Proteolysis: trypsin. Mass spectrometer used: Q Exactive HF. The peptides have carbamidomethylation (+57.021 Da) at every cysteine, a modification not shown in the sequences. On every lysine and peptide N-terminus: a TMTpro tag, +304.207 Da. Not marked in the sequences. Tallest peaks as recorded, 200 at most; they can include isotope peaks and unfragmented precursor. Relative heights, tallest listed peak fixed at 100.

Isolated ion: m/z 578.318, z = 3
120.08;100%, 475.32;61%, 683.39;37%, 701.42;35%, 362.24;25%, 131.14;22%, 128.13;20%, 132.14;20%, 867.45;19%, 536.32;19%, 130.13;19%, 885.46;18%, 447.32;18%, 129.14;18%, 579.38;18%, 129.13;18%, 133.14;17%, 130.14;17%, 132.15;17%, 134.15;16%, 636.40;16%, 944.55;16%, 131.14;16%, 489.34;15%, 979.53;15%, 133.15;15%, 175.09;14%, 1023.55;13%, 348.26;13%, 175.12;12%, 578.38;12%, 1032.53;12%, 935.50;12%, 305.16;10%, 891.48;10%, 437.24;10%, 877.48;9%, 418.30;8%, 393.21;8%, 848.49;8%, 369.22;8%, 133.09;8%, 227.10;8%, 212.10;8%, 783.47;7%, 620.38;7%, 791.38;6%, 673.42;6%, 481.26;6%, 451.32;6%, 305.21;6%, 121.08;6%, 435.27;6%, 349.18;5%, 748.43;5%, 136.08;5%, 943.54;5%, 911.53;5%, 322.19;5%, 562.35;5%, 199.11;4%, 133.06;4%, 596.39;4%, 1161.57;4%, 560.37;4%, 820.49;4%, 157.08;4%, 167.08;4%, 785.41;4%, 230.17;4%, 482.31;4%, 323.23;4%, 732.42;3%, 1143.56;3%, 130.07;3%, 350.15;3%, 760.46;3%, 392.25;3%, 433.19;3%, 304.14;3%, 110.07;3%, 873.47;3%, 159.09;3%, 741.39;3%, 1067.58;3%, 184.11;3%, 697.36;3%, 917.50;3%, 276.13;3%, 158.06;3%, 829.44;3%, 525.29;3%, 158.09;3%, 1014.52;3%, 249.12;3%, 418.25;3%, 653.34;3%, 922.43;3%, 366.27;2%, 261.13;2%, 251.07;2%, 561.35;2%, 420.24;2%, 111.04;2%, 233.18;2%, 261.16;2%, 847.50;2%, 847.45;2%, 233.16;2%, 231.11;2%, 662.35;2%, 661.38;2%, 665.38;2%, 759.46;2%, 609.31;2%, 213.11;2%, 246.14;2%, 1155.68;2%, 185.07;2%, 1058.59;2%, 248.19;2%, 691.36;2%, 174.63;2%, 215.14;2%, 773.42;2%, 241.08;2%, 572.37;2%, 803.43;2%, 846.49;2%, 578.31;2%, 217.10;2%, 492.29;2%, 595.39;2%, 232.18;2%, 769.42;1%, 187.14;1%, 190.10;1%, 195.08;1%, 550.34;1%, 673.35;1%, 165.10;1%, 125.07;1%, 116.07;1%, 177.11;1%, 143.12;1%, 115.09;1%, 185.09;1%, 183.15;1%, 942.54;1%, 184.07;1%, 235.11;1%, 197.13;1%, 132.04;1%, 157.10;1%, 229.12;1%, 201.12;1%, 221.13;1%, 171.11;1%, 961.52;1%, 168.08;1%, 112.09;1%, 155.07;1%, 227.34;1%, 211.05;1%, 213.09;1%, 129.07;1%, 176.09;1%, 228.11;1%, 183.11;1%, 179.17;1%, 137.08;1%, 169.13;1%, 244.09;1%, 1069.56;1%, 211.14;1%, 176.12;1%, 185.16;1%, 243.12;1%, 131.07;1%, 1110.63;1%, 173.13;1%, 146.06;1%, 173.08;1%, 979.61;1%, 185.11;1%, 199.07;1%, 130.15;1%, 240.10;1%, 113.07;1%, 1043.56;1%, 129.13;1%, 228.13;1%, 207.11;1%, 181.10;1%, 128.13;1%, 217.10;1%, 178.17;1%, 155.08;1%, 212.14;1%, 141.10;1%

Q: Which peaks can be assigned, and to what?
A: imm. R-NH3 = 112.09, imm. F = 120.08, imm. F iso1 = 121.08, reporter = 128.13, reporter = 128.13, reporter = 129.13, reporter = 129.13, reporter = 129.14, reporter = 130.13, reporter = 130.14, reporter = 130.15, reporter = 131.14, reporter = 131.14, reporter = 132.14, reporter = 132.15, reporter = 133.14, reporter = 133.15, reporter = 134.15, y(1)-NH3 = 158.09, imm. W = 159.09, y(1) = 175.12, y(1) iso1 = 176.12, int IP-CO = 183.15, int TI-CO = 187.14, int TI-H2O = 197.13, int PE-CO = 199.11, int IP = 211.14, int TI = 215.14, int FT-CO = 221.13, int PE = 227.10, int PE iso1 = 228.11, int FT-H2O = 231.11, int IF-CO = 233.16, int FT = 249.12, int IF = 261.16, y(2)-NH3 = 305.16, intact tag = 305.21, y(2) = 322.19, int FW[Oxidation] = 350.15, b(1) = 362.24, y(3)-NH3 = 418.25, y(3) = 435.27, a(2) = 447.32, b(2) = 475.32, y(4) = 536.32, b(3) = 572.37, p+++ = 578.31, y(5)-H2O = 665.38, a(4) = 673.42, y(5) = 683.39, b(4) = 701.42, a(5) = 820.49, b(5) = 848.49, y(6)-H2O = 867.45, y(6) = 885.46, y(7)-H2O = 1014.52, y(7) = 1032.53, y(8)-H2O = 1143.56, y(8) = 1161.57

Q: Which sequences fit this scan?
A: GIPEFW[Oxidation]FTIFR
P(correct): 0.90